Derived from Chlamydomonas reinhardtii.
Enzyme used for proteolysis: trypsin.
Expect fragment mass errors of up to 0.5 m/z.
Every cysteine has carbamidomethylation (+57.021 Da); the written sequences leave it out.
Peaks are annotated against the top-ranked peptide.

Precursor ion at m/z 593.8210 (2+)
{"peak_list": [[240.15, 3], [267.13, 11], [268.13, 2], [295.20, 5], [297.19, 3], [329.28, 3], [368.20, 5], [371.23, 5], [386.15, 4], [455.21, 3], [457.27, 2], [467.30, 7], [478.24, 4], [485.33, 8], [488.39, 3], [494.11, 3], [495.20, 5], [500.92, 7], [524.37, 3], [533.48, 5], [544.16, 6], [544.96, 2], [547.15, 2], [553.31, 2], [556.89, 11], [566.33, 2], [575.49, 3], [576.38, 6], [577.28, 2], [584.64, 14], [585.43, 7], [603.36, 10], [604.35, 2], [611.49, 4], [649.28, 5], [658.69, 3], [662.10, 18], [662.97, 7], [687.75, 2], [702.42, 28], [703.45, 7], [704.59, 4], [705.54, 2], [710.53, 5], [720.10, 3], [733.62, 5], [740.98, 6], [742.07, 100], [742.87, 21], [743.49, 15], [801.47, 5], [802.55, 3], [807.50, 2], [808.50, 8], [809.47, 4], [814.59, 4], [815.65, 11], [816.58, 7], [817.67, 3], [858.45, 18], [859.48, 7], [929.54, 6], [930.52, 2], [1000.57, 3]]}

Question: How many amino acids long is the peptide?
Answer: 13 residues in total.

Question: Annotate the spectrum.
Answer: 240.15 b3-H2O | 329.28 b4 | 368.20 b5-H2O | 386.15 b5 | 467.30 b6-H2O | 485.33 b6 | 488.39 y5 | 566.33 b7-H2O | 584.64 precursor-H2O^2+ | 603.36 y6 | 604.35 y6 isotope | 702.42 y7 | 703.45 y7 isotope | 801.47 y8 | 802.55 y8 isotope | 858.45 y9 | 859.48 y9 isotope | 929.54 y10 | 930.52 y10 isotope | 1000.57 y11

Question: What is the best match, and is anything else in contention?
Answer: VSAAGVVDNLGGK
Conf.: firm
Alternatives: none close

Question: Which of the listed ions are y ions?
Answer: y5, y6, y7, y8, y9, y10 and y11.

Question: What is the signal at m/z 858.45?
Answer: At m/z 858.45: y9, corresponding to the last 9 residues (GVVDNLGGK), charge 1+.

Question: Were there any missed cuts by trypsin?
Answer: Zero missed sites.

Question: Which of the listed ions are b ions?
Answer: b4, b5 and b6.